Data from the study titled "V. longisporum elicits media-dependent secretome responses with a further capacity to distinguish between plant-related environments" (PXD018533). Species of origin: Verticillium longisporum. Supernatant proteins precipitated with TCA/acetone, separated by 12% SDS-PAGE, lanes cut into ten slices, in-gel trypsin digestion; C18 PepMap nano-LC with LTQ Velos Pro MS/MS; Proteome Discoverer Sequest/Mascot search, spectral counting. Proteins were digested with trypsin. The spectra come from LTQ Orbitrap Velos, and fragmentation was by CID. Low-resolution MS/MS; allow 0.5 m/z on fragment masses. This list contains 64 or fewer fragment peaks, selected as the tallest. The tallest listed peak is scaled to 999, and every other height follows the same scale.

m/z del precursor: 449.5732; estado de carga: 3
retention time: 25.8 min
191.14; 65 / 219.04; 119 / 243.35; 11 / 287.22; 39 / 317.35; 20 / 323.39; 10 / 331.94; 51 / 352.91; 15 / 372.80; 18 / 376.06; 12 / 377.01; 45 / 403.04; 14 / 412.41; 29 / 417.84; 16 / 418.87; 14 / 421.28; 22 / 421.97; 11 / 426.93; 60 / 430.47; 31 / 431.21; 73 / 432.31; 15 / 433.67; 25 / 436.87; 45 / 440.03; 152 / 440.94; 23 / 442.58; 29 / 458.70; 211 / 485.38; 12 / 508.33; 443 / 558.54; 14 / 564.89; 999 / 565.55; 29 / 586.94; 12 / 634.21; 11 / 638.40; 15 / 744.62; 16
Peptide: AFIVGDASKPADR, probability 99%
Modifications: none | Calculated monoisotopic mass: 1345.6990 Da | Precursor error: -0.9 ppm | Intensity explained: 82% | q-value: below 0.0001 | Neutral mass: 1345.698 Da
Fragment annotation: 191.14 is a2 | 219.04 is b2 | 287.22 is y8+++ | 377.01 is y11+++ | 421.28 is y8-H2O++ | 430.47 is y8++ | 431.21 is b4 | 432.31 is b4 isotope | 440.03 is y4-H2O | 440.94 is y4-H2O isotope | 458.70 is y9++ | 508.33 is y10++ | 564.89 is y11++